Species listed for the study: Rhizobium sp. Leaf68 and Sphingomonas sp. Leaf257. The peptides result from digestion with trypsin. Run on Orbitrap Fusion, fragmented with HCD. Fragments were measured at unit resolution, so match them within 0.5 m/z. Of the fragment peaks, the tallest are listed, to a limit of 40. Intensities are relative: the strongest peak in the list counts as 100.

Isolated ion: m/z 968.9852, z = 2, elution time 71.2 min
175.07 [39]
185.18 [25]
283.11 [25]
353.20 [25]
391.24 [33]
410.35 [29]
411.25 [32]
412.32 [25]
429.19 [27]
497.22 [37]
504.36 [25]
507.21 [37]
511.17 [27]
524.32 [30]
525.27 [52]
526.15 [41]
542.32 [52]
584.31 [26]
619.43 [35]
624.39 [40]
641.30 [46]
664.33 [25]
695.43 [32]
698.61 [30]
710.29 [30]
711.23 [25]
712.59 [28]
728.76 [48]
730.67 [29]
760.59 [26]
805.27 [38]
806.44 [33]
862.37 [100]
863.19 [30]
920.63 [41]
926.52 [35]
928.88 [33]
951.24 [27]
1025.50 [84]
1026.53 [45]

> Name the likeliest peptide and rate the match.
LAGNSVVASIYGGEDISER
ID confidence: 99%

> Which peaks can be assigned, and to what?
175.07 -> y1, 391.24 -> y3, 504.36 -> y4, 619.43 -> y5, 805.27 -> y7, 862.37 -> y8, 1025.50 -> y9, 698.61 -> y13^2, 185.18 -> b2, 542.32 -> b6, 641.30 -> b7, 712.59 -> b8, 524.32 -> b6-H2O, 525.27 -> b6-NH3, 624.39 -> b7-NH3, 695.43 -> b8-NH3, 863.19 -> y8 13C, 1026.53 -> y9 13C

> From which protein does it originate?
CTP synthase (pyrG, A0ABU5LPQ6, Sphingomonas sanguinis), residues 454 to 472.